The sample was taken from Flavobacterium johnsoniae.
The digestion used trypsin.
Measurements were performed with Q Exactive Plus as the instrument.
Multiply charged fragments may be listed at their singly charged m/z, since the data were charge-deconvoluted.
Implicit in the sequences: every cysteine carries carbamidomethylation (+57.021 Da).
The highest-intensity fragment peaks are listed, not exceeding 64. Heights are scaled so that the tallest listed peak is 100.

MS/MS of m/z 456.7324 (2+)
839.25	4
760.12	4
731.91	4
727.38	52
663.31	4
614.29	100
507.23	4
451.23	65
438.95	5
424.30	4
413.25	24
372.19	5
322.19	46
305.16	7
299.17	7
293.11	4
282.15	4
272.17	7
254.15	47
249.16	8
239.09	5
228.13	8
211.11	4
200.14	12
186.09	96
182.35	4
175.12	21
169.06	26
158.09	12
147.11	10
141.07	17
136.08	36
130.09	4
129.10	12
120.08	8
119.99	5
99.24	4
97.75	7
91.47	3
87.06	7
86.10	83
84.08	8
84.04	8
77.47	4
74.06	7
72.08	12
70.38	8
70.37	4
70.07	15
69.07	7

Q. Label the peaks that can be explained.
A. 175.12 is y1 +R, 322.19 is y2 +F, 451.23 is y3 +E, 614.29 is y4 +Y, 727.38 is y5 +I, 186.09 is b2 +AN, 299.17 is b3 +I, 305.16 is y2-NH3, 169.06 is b2-NH3, 282.15 is b3-NH3, 158.09 is a2, 200.14 is internal-NI-CO, 228.13 is internal-NI, 293.11 is internal-YE, 84.04 is E-H2O immonium, 86.10 is L/I immonium, 87.06 is N immonium, 120.08 is F immonium, 136.08 is Y immonium

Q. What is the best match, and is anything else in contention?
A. ANIYEFR
Confidence: 99%

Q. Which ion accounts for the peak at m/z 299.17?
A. That's b3 at m/z 299.17, in other words the first 3 residues (ANI), charge 1+.

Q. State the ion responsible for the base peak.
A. m/z 614.29 is due to y4, that is, the last 4 residues (YEFR), charge 1+.

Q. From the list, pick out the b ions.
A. b2 and b3.

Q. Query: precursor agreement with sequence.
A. Error +0.1 ppm vs. calculated m/z 456.7323.